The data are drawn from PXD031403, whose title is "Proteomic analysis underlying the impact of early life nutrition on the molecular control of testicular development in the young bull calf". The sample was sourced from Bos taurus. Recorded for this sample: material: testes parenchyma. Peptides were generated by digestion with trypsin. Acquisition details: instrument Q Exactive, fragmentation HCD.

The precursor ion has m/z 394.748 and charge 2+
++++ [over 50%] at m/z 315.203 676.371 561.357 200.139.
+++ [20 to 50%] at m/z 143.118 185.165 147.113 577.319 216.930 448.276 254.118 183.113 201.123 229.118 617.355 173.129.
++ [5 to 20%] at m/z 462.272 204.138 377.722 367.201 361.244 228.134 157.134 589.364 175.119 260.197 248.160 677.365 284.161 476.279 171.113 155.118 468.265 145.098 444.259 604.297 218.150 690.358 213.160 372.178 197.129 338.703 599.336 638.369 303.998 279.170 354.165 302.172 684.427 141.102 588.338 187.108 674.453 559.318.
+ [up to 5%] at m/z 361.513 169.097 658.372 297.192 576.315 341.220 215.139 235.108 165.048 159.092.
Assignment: NLISTLK
Probability correct: 80%
Not ruled out: NIISTLK (prob. 15%)
Mass alone cannot separate the I and L versions.
Observed mass: 787.481 Da
Annotation under the best match: [(147.113, "y1"), (260.197, "y2"), (361.244, "y3"), (448.276, "y4"), (561.357, "y5"), (228.134, "b2"), (341.220, "b3"), (200.139, "a2"), (284.161, "internal-IST-18"), (302.172, "internal-IST")]